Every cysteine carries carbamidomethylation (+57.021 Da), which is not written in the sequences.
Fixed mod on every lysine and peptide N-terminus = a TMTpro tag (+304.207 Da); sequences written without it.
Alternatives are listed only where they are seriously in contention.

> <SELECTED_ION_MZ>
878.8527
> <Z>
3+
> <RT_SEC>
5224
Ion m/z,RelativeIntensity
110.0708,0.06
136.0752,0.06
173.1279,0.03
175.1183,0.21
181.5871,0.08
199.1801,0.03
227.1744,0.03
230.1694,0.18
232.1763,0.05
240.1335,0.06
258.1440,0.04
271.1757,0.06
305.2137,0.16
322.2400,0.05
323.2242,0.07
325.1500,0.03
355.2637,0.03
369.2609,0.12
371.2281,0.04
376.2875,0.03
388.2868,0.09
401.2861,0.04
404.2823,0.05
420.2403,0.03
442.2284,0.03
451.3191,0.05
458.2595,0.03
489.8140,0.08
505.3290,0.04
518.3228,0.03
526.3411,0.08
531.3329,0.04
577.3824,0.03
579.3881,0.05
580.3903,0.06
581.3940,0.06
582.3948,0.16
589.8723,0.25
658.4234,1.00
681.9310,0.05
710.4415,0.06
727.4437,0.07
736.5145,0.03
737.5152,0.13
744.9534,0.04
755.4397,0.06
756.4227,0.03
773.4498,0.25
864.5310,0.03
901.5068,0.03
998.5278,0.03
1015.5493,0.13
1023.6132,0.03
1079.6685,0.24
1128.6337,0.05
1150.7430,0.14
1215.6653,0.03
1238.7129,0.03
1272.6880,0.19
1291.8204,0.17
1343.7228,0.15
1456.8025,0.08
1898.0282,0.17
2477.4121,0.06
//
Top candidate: KPGSTVIAGSINQN(+0.98)GSLLIR
Confidence: firm
PTMs: deamidation on N14 | Precursor error: +0.0 ppm | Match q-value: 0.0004 | Protein match: Copper-transporting ATPase 1 (Atp7a, Q64430) | Species: Mus musculus | Order not fixed by the main ion series: P2-S4, G15-L17
Peaks accounted for: 175.1183: y1, 199.1801: internal-LL-CO, 227.1744: internal-LL, 240.1335: internal-GSI-H2O, 258.1440: internal-GSI, 271.1757: y2-NH3, 305.2137: intact tag, 369.2609: b1^2, 371.2281: internal-GSLL, 401.2861: y3, 442.2284: internal-PGSTV, 489.8140: b4^2, 531.3329: b5-H2O^2, 589.8723: b6^2, 658.4234: y6, 681.9310: b8^2, 710.4415: b9^2, 737.5152: b1, 744.9534: b10-H2O^2, 755.4397: y7-H2O, 756.4227: y7-NH3, 773.4498: y7, 901.5068: y8, 998.5278: y9-NH3, 1015.5493: y9, 1079.6685: b5, 1128.6337: y10, 1215.6653: y11, 1272.6880: y12, 1291.8204: b7, 1343.7228: y13, 1456.8025: y14, 1898.0282: y19

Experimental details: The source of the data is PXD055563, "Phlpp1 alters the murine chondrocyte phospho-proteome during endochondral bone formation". The sample was obtained from Mus musculus. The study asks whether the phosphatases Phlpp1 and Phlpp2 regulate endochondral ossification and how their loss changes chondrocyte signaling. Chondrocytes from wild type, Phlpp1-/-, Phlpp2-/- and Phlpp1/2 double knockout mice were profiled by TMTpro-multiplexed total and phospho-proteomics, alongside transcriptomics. Sample details: material: chondrocytes; extract: total protein (unenriched); fraction: 03. enzyme=trypsin. Instrument | Orbitrap Fusion Lumos.